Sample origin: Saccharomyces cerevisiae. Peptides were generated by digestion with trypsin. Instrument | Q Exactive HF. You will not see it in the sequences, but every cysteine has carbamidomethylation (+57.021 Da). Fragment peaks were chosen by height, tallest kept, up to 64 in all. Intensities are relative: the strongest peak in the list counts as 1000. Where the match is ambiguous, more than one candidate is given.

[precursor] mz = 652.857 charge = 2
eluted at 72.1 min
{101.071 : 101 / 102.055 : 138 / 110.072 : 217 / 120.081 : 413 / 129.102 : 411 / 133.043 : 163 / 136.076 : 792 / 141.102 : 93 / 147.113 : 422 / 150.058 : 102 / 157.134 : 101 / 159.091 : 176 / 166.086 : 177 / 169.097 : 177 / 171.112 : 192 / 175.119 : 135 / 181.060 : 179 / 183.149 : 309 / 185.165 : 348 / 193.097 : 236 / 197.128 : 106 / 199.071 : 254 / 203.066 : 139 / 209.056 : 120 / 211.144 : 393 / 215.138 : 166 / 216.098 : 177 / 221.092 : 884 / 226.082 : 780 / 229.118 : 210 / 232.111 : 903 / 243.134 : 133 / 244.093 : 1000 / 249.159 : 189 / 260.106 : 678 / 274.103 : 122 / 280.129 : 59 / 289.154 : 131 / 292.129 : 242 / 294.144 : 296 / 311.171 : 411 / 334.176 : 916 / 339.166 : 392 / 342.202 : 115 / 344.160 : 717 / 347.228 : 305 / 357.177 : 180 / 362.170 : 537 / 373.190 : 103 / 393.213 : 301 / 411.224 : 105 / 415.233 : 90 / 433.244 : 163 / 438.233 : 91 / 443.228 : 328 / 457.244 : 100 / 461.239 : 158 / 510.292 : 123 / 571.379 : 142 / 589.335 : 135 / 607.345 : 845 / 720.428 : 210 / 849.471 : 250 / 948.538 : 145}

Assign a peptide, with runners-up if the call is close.
1. ENLVELPYTVK	very high, 99%

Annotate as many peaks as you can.
102.055 a1, 129.102 y1-H2O, 136.076 imm. Y, 147.113 y1, 216.098 a2, 226.082 b2-H2O, 244.093 b2, 339.166 b3-H2O, 342.202 internal LVE, 344.160 internal PYT-H2O, 347.228 y3, 357.177 b3, 362.170 internal PYT, 438.233 b4-H2O, 461.239 internal PYTV, 510.292 y4, 589.335 y5-H2O, 607.345 y5, 720.428 y6, 849.471 y7, 948.538 y8

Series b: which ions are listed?
b2 and b3.

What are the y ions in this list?
y1, y3, y4, y5, y6, y7 and y8.